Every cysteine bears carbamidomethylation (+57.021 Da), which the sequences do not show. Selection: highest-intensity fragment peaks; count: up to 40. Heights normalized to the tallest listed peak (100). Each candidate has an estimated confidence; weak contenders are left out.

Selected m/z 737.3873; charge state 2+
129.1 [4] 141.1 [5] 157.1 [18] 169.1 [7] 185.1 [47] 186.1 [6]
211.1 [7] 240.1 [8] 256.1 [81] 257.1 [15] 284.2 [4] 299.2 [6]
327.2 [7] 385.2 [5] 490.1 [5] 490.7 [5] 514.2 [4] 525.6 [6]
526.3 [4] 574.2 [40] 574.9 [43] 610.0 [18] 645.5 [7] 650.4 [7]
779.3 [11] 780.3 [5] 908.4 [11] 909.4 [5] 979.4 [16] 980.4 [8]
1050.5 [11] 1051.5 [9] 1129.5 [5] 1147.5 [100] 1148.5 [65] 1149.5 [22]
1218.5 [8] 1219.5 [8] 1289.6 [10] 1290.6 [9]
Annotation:
385.2 → y3 +EAR[Label:13C(6)15N(4)]
514.2 → y4 +E
650.4 → y5 +K[Label:13C(6)15N(2)]
779.3 → y6 +E
908.4 → y7 +E
979.4 → y8 +A
490.7 → y8^2
1050.5 → y9 +A
525.6 → y9^2
1147.5 → y10 +P
574.2 → y10^2
327.2 → b4
1129.5 → y10-18
157.1 → a2
299.2 → a4
185.1 → y1 or b2
256.1 → y2 or b3
610.0 → y11^2 or b12^2
1218.5 → y11 or b12
1289.6 → y12 or b13
780.3 → y6 isotope
909.4 → y7 isotope
980.4 → y8 isotope
1051.5 → y9 isotope
1148.5 → y10 isotope
Peptide call: ALAAPAAEEK[Label:13C(6)15N(2)]EEAR[Label:13C(6)15N(4)] - 99%
Molecular formula: C49[13C]12H102N12[15N]6O23 | Backbone bonds with an ion: 8 of 13 | Protein match: Large neutral amino acids transporter small subunit 1 (SLC7A5, Q01650) | Location: 10-23 | Taxon: Homo sapiens

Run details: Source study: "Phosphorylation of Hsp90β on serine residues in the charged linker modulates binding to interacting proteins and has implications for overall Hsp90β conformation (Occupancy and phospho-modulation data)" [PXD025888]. Sample organism: Homo sapiens. Run on Orbitrap Fusion. Fragment m/z values are accurate only to about 0.5.